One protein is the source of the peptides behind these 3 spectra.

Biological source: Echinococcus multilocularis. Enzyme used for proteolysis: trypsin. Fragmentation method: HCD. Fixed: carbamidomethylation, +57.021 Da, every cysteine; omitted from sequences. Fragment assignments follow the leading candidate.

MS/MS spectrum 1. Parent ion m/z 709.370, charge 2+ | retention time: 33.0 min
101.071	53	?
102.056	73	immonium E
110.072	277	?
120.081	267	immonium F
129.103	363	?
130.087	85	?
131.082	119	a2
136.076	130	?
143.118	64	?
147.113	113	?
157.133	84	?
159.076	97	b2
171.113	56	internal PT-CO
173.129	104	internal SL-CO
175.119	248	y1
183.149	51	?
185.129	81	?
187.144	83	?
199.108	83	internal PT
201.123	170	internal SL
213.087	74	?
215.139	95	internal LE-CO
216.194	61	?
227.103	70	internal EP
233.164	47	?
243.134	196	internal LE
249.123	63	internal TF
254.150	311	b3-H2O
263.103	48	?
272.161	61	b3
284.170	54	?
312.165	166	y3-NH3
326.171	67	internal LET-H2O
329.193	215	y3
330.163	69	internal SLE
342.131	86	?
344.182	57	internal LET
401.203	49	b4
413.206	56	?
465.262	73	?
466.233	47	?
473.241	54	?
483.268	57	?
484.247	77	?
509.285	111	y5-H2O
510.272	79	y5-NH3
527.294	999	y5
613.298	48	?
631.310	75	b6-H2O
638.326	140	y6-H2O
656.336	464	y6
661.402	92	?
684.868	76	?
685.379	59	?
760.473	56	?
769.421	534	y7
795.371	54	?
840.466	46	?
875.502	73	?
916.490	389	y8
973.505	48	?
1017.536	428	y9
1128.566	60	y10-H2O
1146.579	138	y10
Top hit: ASLETFIEPTPGR (prob. 99%)

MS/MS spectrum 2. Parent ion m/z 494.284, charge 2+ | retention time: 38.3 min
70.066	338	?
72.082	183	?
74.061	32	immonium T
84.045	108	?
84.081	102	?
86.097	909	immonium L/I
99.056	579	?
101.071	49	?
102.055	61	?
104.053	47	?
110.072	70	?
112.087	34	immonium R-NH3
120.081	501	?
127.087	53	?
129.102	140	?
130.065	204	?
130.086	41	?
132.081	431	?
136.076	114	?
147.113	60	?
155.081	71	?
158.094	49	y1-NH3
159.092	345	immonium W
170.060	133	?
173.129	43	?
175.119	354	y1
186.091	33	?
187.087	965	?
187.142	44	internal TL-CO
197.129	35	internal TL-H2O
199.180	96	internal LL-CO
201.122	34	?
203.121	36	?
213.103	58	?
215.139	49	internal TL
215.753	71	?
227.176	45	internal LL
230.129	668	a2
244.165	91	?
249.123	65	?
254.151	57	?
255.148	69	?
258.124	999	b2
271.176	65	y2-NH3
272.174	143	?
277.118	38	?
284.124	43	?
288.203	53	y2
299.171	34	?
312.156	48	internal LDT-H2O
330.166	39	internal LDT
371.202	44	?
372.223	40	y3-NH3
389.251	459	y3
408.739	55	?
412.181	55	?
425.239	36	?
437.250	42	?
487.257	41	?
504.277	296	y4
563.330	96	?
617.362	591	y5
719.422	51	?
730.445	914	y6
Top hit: AWLLDTLR (prob. 99%)

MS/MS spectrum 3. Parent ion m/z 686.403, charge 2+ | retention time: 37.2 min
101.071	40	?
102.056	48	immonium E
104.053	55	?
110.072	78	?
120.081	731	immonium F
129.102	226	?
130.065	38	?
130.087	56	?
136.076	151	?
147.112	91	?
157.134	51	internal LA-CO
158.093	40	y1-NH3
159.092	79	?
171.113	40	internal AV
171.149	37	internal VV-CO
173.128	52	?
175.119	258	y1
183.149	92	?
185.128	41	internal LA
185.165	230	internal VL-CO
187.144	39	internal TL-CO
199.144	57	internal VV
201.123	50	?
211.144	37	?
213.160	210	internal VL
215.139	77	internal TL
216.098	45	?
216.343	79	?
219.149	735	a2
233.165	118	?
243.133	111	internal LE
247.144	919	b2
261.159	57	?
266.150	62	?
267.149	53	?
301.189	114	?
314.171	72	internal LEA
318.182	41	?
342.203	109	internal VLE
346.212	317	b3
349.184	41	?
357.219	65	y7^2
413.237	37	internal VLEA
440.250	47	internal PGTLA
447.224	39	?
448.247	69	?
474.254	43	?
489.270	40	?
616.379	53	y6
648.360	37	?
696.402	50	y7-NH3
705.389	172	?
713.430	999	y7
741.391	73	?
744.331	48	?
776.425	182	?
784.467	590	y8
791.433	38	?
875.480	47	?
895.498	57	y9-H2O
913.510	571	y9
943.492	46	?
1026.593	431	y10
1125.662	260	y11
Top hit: FVVLEAPGTLAVR (prob. 99%)

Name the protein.
Coatomer subunit alpha (EmuJ_000424800, A0A068XXS2).

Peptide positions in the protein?
AWLLDTLR (257-264), FVVLEAPGTLAVR (450-462), ASLETFIEPTPGR (943-955).

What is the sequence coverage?
They cover 3% of the protein, 34 of its 1293 residues.